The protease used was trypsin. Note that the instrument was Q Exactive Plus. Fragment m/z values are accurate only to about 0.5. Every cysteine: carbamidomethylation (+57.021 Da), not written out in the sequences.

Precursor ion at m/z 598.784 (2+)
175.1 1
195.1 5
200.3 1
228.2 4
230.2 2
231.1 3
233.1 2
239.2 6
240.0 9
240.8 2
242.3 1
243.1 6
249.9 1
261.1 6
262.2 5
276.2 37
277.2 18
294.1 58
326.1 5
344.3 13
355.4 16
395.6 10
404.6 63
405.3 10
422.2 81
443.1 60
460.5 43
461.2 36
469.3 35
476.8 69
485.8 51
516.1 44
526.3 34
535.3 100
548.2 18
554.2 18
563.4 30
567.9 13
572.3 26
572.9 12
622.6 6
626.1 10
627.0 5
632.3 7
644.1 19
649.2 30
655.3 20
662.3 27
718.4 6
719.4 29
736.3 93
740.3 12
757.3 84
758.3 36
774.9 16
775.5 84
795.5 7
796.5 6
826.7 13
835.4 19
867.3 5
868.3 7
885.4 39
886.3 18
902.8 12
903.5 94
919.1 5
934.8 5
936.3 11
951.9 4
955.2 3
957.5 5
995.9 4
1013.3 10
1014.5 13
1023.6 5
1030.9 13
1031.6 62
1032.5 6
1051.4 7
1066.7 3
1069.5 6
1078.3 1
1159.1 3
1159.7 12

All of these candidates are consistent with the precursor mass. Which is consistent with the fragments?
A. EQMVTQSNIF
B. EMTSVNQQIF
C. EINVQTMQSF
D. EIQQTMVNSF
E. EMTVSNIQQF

Choose E, EMTVSNIQQF. Matches among the b and y ions: 1 for A, 8 for B, 2 for C, 3 for D and 14 for E.

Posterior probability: 0.99
Fragment assignments: 294.1 -> y(2); 422.2 -> y(3); 535.3 -> y(4); 649.2 -> y(5); 736.3 -> y(6); 835.4 -> y(7); 936.3 -> y(8); 261.1 -> b(2); 461.2 -> b(4); 548.2 -> b(5); 662.3 -> b(6); 775.5 -> b(7); 903.5 -> b(8); 1031.6 -> b(9); 276.2 -> y(2)-H2O; 405.3 -> y(3)-NH3; 632.3 -> y(5)-NH3; 718.4 -> y(6)-H2O; 719.4 -> y(6)-NH3; 243.1 -> b(2)-H2O; 344.3 -> b(3)-H2O; 443.1 -> b(4)-H2O; 885.4 -> b(8)-H2O; 1014.5 -> b(9)-NH3; 233.1 -> a(2); 886.3 -> b(8)-H2O iso1; 1032.5 -> b(9) iso1